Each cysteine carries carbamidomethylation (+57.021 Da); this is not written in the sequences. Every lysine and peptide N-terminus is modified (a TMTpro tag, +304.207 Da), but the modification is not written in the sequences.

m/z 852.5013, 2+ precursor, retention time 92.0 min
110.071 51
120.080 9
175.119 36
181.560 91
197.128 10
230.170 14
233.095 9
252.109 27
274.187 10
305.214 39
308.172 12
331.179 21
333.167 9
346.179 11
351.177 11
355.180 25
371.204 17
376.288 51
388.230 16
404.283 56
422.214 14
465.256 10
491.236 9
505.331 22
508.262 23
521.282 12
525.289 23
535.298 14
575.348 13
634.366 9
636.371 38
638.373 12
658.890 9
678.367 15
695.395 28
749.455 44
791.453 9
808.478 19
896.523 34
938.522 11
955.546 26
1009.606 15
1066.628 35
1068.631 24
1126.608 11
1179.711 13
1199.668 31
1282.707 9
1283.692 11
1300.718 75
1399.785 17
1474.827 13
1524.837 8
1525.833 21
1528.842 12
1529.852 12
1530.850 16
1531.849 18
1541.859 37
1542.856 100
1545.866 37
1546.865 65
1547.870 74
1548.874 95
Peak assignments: y1 +R = 175.119; y2 +V = 274.187; y3 +N = 388.230; y4 +H = 525.289; y5 +L = 638.373; y6 +G = 695.395; y7 +L = 808.478; y8 +F = 955.546; y9 +L = 1068.631; y10 +M = 1199.668; y11 +T = 1300.718; b1 +V = 404.283; b2 +T = 505.331; b3 +M = 636.371; b4 +L = 749.455; b5 +F = 896.523; b6 +L = 1009.606; b7 +G = 1066.628; b8 +L = 1179.711; b9++ +H = 658.890; y3-NH3 = 371.204; y4-NH3 = 508.262; y6-NH3 = 678.367; y7-NH3 = 791.453; y8-NH3 = 938.522; y11-H2O = 1282.707; y11-NH3 = 1283.692; a1 = 376.288; TM internal = 233.095; HN internal = 252.109; GLH internal = 308.172; TML internal = 346.179; HNV internal = 351.177; GLHN internal = 422.214; H immonium = 110.071; F immonium = 120.080; whole tag = 305.214
Interpretation: VTMLFLGLHNVR
Posterior probability: 99%
Close rivals: none
Mods: only the fixed ones
Molecular formula: C72[13C]7H131N19[15N]2O18S
Calculated mass: 1702.9877 Da
Explained intensity: 54%
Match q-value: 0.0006
Protein's organism: Homo sapiens
Residues the ladder does not order: none

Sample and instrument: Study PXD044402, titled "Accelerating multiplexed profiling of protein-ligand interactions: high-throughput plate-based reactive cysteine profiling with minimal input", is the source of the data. organism=Homo sapiens. Sample conditions: strain: HEK293T; material: cell lysate; extract: DBIA-labelled cysteine peptides, streptavidin enrichment. enzyme=trypsin. Peptides were fragmented with HCD and the spectra were recorded on Orbitrap Eclipse.